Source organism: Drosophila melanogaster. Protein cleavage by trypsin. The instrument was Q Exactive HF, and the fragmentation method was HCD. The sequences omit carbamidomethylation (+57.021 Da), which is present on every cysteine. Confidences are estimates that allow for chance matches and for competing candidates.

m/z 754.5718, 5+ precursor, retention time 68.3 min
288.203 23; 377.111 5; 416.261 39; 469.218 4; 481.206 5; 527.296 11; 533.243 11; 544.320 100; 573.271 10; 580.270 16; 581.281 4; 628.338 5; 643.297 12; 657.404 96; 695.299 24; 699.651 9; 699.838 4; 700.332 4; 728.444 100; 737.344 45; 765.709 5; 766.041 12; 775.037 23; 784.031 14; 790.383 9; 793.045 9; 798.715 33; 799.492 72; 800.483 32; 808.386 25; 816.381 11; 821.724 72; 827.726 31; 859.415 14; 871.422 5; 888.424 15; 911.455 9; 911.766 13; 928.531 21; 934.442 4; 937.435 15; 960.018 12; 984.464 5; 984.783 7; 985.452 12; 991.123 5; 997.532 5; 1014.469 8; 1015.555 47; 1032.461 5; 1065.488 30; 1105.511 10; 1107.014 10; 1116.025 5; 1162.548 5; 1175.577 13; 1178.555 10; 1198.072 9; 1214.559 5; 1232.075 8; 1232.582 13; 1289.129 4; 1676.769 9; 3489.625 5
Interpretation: LHDDVDLEQIAAESHGHVGADLASLCSEAALQQIR
Estimated confidence: near certain, 99%
PTMs: only the fixed ones | Elemental formula: C158H254N48O57S | Error: +1.4 ppm | Matched intensity: 71% | Bond coverage: 21 of 34
Peak annotations: 288.203 = y2; 377.111 = internal CSE; 416.261 = y3; 469.218 = b8²⁺; 481.206 = b4; 527.296 = y4-NH3; 533.243 = b9²⁺; 544.320 = y4; 580.270 = b5; 581.281 = b10-NH3²⁺; 657.404 = y5; 695.299 = b6; 728.444 = y6; 737.344 = b21³⁺; 775.037 = b22³⁺; 790.383 = b7-H2O; 798.715 = b23³⁺; 799.492 = y7; 808.386 = b7; 827.726 = b24³⁺; 928.531 = y8; 934.442 = b17²⁺; 937.435 = b8; 997.532 = y9-H2O; 1014.469 = b29³⁺; 1015.555 = y9; 1065.488 = b9; 1105.511 = b21²⁺; 1175.577 = y10; 1178.555 = b10; 1232.075 = b24-H2O²⁺; 1232.582 = b11-NH3; 1289.129 = b25-NH3²⁺